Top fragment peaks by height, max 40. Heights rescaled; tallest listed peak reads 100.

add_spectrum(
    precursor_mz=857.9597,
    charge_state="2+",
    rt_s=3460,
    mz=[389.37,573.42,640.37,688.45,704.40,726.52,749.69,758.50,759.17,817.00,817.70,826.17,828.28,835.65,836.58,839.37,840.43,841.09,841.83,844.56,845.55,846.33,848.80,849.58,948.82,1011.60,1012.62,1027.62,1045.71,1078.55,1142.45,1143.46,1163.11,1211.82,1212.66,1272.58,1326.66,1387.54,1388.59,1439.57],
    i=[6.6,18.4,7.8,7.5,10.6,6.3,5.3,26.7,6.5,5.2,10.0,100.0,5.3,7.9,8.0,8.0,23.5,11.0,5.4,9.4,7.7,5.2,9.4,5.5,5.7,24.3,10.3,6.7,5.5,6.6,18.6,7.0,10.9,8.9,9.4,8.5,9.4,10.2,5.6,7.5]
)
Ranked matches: {"AQKDNM(ox)PLLDAIIEK": "confident"}
Error: +4.5 ppm; Bonds covered: 8 of 14; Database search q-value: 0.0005; Order not shown by the fragments: A1-Q2, N5-M6, P7-L9, A11-I12, E14-K15
Ion assignments: [(389.37, "y3 +IEK"), (573.42, "y5 +AI"), (688.45, "y6 +D"), (1011.60, "y9 +PLL"), (1272.58, "y11 +NM(ox)"), (1387.54, "y12 +D"), (758.50, "y13²⁺ +K"), (704.40, "b6"), (1027.62, "b9 +PLL"), (1142.45, "b10 +D"), (1326.66, "b12 +AI"), (1439.57, "b13 +I"), (848.80, "precursor-H2O²⁺"), (1012.62, "y9+i"), (1143.46, "b10+i"), (1388.59, "y12+i")]

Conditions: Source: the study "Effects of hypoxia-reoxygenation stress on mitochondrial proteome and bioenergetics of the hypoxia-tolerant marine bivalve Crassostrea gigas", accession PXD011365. Species of origin: Magallana gigas. The sample: material: gill mitochondria. Protein digestion was performed with trypsin. Precursor fragmentation: CID. Fragment m/z values are accurate only to about 0.5.